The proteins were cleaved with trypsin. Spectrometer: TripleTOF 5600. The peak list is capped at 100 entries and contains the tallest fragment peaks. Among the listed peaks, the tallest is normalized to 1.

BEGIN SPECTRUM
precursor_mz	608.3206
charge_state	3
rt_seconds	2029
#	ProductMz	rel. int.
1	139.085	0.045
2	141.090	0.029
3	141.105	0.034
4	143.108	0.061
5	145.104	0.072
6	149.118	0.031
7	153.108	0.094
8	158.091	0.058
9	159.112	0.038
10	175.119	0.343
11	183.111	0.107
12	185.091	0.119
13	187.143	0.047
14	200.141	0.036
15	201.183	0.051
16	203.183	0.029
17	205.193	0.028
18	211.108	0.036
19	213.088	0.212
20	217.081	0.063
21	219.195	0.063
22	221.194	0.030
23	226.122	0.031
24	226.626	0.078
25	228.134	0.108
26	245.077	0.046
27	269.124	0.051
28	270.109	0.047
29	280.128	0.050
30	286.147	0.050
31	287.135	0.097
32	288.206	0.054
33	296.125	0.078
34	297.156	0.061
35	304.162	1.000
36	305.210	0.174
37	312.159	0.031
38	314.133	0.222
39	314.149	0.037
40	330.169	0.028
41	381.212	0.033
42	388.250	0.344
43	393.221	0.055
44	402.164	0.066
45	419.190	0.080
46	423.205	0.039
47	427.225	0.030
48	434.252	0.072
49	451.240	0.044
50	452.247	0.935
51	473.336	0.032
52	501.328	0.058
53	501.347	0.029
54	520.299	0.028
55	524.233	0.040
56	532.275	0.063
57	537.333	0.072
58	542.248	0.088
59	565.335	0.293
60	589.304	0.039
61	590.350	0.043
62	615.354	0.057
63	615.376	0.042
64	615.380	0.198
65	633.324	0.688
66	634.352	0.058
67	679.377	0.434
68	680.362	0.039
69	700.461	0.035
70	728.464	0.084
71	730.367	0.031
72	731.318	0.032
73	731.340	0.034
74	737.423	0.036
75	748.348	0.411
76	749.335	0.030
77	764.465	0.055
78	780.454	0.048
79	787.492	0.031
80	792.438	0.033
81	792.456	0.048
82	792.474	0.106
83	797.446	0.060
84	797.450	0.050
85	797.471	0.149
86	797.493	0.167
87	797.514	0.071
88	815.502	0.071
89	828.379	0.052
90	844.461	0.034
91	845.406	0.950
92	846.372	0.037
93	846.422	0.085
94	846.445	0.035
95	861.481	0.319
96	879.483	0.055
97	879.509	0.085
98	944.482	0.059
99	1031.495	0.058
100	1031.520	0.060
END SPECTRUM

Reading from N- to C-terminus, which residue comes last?
That is arginine (R).

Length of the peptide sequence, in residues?
The peptide is 13 residues long.

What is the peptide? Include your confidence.
1. [iTRAQ8plex]-M[Oxidation]INLSVPDTIDER (confidence 0.99)

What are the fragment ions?
ion	m/z
y1-17	158.091
y1	175.119
int PD-28	185.091
int IN-28	200.141
int PD	213.088
int DT	217.081
int IN	228.134
int DE	245.077
y2-18	286.147
y2-17	287.135
y2	304.162
int DTI	330.169
y3-17	402.164
y3	419.190
y7^2	423.205
b1	452.247
y4	532.275
a2	537.333
int PDTID	542.248
b2	565.335
b3-64	615.380
y5	633.324
b3	679.377
b4-64	728.464
y6-17	731.318
y6	748.348
a4	764.465
b4	792.456
y7-17	828.379
y7	845.406
b5-18	861.481
b5	879.483
y8	944.482
y9	1031.495

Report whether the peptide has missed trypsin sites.
None.

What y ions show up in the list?
y1, y2, y3, y4, y5, y6, y7, y8 and y9.

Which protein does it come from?
Lymphocyte cytosolic protein 1 (LCP1, A0ABI7ZKA3), residues 290 to 302; number of other genes with the same peptide: 1.

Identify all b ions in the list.
b1, b2, b3, b4 and b5.